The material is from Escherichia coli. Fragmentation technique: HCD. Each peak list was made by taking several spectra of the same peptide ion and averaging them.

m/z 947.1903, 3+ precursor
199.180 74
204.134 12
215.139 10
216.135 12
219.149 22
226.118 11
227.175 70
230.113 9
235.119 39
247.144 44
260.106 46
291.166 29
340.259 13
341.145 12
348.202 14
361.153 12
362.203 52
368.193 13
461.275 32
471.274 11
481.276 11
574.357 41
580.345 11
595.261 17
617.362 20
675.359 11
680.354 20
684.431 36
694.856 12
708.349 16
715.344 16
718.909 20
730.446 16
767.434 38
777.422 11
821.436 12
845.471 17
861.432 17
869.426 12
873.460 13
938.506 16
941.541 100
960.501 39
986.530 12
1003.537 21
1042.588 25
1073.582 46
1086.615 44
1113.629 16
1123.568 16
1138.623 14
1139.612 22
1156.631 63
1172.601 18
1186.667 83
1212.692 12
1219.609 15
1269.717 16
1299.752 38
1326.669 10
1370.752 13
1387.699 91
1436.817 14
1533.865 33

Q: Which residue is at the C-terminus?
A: Lysine, K.

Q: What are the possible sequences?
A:
- IILSKEPQGFVADATINTPNGVLVASGK (99%)

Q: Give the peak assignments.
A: y10+ at 941.541, a2+ at 199.180, b2+ at 227.175, y12+ at 1156.631, y4+ at 362.203, int FV at 247.144, y6+ at 574.357, b6+ at 684.431, y5+ at 461.275, y3+ at 291.166, y11+ at 1042.588, int FV-CO at 219.149, y12-NH3+ at 1139.612, b10+ at 1113.629, y13+ at 1269.717, y8+ at 730.446, y12-H2O+ at 1138.623, b3+ at 340.259, int PNGV at 368.193, y14+ at 1370.752, y2+ at 204.134, b11+ at 1212.692, int SK at 216.135, int PQ at 226.118, int PNGVLV at 580.345, y10++ at 471.274, int PNGVL at 481.276, int TI at 215.139

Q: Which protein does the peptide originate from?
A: Ribosome-associated inhibitor A (raiA, P0AD49), residues 39 to 66.

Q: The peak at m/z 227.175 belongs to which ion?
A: The m/z 227.175 peak is b2+, meaning the first 2 residues (II), charge 1+.

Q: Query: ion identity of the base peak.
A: The peak at m/z 941.541 is the ion y10+, which here means the last 10 residues (PNGVLVASGK), charge 1+.

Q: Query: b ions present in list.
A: b2, b3, b6, b10 and b11.